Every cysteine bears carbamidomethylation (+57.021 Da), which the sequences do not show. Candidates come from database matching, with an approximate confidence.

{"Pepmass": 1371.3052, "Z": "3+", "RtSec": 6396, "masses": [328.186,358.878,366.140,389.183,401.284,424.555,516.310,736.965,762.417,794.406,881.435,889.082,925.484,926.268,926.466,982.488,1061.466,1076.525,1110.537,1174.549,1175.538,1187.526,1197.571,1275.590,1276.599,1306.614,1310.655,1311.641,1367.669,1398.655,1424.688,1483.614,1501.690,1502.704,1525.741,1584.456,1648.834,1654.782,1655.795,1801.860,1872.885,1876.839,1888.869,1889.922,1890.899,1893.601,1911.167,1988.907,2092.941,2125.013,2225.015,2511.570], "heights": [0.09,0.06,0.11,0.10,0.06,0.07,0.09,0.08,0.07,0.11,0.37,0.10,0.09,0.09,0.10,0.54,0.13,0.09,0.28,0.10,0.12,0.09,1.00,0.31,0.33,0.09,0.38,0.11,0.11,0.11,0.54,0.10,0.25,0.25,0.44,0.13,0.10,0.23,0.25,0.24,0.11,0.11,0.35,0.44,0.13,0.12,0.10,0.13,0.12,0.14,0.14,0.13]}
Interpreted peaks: 401.284 y3 +LIR; 516.310 y4 +D; 794.406 y6 +YD; 881.435 y7 +S; 982.488 y8 +T; 1110.537 y9 +Q; 1197.571 y10 +S; 1310.655 y11 +L; 1424.688 y12 +N; 1525.741 y13 +T; 1654.782 y14 +E; 1801.860 y15 +F; 1888.869 y16 +S; 1061.466 b9; 1174.549 b10 +I; 1275.590 b11 +T; 1501.690 b13 +PE; 1276.599 b11 13C; 1502.704 b13 13C; 1655.795 y14 13C
Suggested sequence: SDGTYWTIHITPEPEFSYVSFETNLSQTSYDDLIR
Reliability: very strong
Intensity explained: 63%
Bond coverage: 17 of 34
Species: Homo sapiens
Precursor neutral mass: 4110.894 Da

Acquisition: The origin of the sample is Homo sapiens. Conditions of this sample: material: cells; genotype: wild type EGFR; extract: EGFR immunoprecipitate; method: AP-MS, Q Exactive. The proteins had been digested by trypsin. Peptides were fragmented with HCD.